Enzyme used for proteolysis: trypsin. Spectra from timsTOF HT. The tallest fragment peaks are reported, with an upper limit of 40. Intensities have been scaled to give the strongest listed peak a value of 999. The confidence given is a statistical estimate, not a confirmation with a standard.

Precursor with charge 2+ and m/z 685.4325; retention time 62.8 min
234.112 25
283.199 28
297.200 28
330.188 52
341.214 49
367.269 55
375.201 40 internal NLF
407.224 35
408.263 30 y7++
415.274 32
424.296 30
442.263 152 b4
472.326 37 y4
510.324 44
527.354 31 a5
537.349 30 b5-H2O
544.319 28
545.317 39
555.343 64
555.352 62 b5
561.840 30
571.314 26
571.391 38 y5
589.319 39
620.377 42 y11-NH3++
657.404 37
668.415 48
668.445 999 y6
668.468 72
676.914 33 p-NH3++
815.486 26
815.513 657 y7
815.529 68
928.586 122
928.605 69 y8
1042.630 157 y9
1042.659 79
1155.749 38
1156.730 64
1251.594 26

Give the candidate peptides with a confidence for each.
{"ITLNLFPVVVVR": "very strong, 99%"}

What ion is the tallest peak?
You are looking at y6 at m/z 668.445, which corresponds to the last 6 residues (PVVVVR), charge 1+.